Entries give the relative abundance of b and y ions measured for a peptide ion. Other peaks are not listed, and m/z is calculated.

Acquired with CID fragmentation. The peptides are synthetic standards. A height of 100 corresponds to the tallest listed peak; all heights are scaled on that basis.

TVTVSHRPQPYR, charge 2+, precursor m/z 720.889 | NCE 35
302.171;4 [b3]
313.169;1 [b6 2+]
391.219;3 [b7 2+]
401.239;2 [b4]
435.235;15 [y3]
439.746;1 [b8 2+]
477.257;10 [y7 2+]
488.271;4 [b5]
503.775;4 [b9 2+]
520.773;7 [y8 2+]
552.301;4 [b10 2+]
563.294;4 [y4]
570.307;12 [y9 2+]
620.831;7 [y10 2+]
625.330;11 [b6]
633.833;8 [b11 2+]
660.346;100 [y5]
781.432;39 [b7]
816.448;2 [y6]
878.484;1 [b8]
953.506;5 [y7]
1006.543;26 [b9]
1040.538;4 [y8]
1103.596;1 [b10]
1139.607;1 [y9]
1240.655;5 [y10]
1266.659;23 [b11]

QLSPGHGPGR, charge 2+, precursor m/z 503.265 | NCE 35
175.119;24 [y1]
232.140;3 [y2]
242.150;50 [b2]
262.140;15 [y5 2+]
329.182;54 [b3]
329.193;54 [y3]
339.172;34 [b7 2+]
339.178;34 [y7 2+]
382.694;63 [y8 2+]
386.215;53 [y4]
416.209;16 [b9 2+]
439.236;47 [y9 2+]
523.274;7 [y5]
580.295;20 [y6]
620.315;14 [b6]
677.337;100 [b7]
677.348;100 [y7]
764.380;79 [y8]
831.411;11 [b9]

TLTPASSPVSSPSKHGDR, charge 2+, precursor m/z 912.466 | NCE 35
316.187;1 [b3]
347.167;3 [y3]
413.239;1 [b4]
484.226;12 [y4]
484.277;12 [b5]
535.273;1 [y10 2+]
571.309;1 [b6]
583.799;5 [y11 2+]
612.321;3 [y5]
627.315;3 [y12 2+]
658.341;2 [b7]
670.831;4 [y13 2+]
670.856;4 [b14 2+]
699.353;2 [y6]
706.350;2 [y14 2+]
739.386;1 [b15 2+]
754.876;100 [y15 2+]
796.406;26 [y7]
805.400;32 [y16 2+]
825.410;1 [b17 2+]
854.462;2 [b9]
861.942;2 [y17 2+]
883.438;10 [y8]
941.494;1 [b10]
970.470;15 [y9]
1028.526;3 [b11]
1069.538;2 [y10]
1125.579;1 [b12]
1166.591;44 [y11]
1212.611;1 [b13]
1253.623;14 [y12]
1340.655;10 [y13]
1340.706;10 [b14]
1411.692;2 [y14]
1477.765;1 [b15]
1508.745;11 [y15]
1534.786;1 [b16]
1609.793;1 [y16]
1649.813;9 [b17]

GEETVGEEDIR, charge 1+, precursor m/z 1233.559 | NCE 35
403.230;7 [y3]
417.162;1 [b4]
516.230;4 [b5]
532.273;16 [y4]
573.251;1 [b6]
661.315;3 [y5]
702.294;2 [b7]
718.337;10 [y6]
817.405;12 [y7]
831.337;2 [b8]
918.453;86 [y8]
946.364;2 [b9]
1047.495;100 [y9]
1059.448;3 [b10]
1176.538;2 [y10]

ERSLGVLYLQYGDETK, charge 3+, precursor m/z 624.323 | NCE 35
187.095;1 [b3 2+]
248.160;8 [y2]
275.129;1 [y5 2+]
286.151;5 [b2]
377.203;6 [y3]
378.224;11 [b7 2+]
420.690;10 [y7 2+]
459.756;44 [b8 2+]
477.232;32 [y8 2+]
486.267;5 [b4]
492.230;19 [y4]
516.298;89 [b9 2+]
549.251;72 [y5]
558.764;26 [y9 2+]
580.327;100 [b10 2+]
615.306;24 [y10 2+]
642.357;16 [b6]
661.859;76 [b11 2+]
690.370;26 [b12 2+]
693.351;2 [y12 2+]
712.315;95 [y6]
747.883;13 [b13 2+]
749.893;5 [y13 2+]
755.441;28 [b7]
793.409;2 [y14 2+]
812.404;28 [b14 2+]
840.373;73 [y7]
862.928;69 [b15 2+]
918.504;44 [b8]
953.457;25 [y8]
1031.588;11 [b9]
1116.521;9 [y9]
1159.647;4 [b10]
1229.605;2 [y10]

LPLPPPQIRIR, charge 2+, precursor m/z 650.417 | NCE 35
211.144;4 [b2]
288.203;1 [y2]
324.228;3 [b3]
343.227;1 [y5 2+]
391.753;7 [y6 2+]
421.281;2 [b4]
440.280;12 [y7 2+]
444.304;1 [y3]
488.806;100 [y8 2+]
506.819;1 [b9 2+]
518.334;2 [b5]
545.348;15 [y9 2+]
557.388;1 [y4]
563.361;1 [b10 2+]
593.875;18 [y10 2+]
615.386;1 [b6]
685.447;1 [y5]
743.445;1 [b7]
782.500;7 [y6]
856.529;1 [b8]
879.552;13 [y7]
976.605;17 [y8]
1012.630;2 [b9]
1089.689;4 [y9]
1125.714;5 [b10]
1186.742;1 [y10]

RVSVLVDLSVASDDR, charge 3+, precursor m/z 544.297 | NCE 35
172.108;1 [b3 2+]
175.119;6 [y1]
203.090;1 [y3 2+]
256.177;1 [b2]
278.184;1 [b5 2+]
282.125;3 [y5 2+]
290.146;7 [y2]
327.719;2 [b6 2+]
331.659;4 [y6 2+]
343.209;1 [b3]
375.175;5 [y7 2+]
385.232;5 [b7 2+]
405.173;28 [y3]
441.774;21 [b8 2+]
442.277;21 [b4]
485.290;31 [b9 2+]
489.230;3 [y9 2+]
492.205;54 [y4]
534.824;49 [b10 2+]
555.361;6 [b5]
563.242;100 [y5]
570.343;60 [b11 2+]
595.307;2 [y11 2+]
613.859;33 [b12 2+]
644.841;13 [y12 2+]
654.430;7 [b6]
662.310;17 [y6]
671.372;12 [b13 2+]
688.357;3 [y13 2+]
728.886;7 [b14 2+]
737.891;2 [y14 2+]
749.342;15 [y7]
769.457;11 [b7]
862.427;1 [y8]
882.541;4 [b8]
969.573;5 [b9]
977.453;2 [y9]
1068.641;1 [b10]
1076.522;1 [y10]